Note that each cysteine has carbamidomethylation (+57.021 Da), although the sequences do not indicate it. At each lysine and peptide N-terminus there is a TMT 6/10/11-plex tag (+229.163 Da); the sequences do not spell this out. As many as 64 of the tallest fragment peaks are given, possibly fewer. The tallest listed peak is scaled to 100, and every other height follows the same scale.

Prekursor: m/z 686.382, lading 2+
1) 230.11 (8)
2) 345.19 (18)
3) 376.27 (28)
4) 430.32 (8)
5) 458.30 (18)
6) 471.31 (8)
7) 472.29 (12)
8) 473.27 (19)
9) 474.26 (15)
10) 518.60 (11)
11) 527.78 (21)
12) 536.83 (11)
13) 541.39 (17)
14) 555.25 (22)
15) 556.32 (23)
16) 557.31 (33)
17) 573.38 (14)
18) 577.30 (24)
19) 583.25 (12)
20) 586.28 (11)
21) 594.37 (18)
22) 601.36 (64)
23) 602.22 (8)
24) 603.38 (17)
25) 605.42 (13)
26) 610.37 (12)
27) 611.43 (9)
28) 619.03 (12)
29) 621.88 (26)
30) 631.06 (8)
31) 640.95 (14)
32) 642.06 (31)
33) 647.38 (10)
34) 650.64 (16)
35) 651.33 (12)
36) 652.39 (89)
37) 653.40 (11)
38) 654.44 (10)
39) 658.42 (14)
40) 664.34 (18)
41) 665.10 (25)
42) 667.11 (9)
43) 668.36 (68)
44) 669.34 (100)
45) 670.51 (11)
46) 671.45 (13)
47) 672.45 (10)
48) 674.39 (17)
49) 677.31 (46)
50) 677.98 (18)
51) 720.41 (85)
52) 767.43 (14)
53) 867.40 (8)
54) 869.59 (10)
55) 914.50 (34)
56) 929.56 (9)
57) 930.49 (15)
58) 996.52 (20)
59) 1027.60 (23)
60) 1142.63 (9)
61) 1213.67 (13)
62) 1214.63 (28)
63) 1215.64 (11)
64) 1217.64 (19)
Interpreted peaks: 376.27 (y1 +K) | 652.39 (y3 +FE) | 767.43 (y4 +D) | 914.50 (y5 +F) | 1027.60 (y6 +I) | 345.19 (b1 +D) | 458.30 (b2 +I) | 605.42 (b3 +F) | 720.41 (b4 +D) | 867.40 (b5 +F) | 996.52 (b6 +E) | 430.32 (a2) | 577.30 (a3) | 677.31 (parent-H2O 2+) | 653.40 (y3 M+1)
Assignment: DIFDFEK
ID confidence: 99%
Theoretical neutral mass: 1370.7488 Da | Matched intensity: 32% | Bonds covered: 6 of 6 | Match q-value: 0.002

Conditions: This one is from Homo sapiens. Experimental condition: fraction: 5. Proteolysis: trypsin. Instrument: Orbitrap Fusion Lumos (fragmentation by CID). MS2 resolution: low (0.5 m/z tolerance).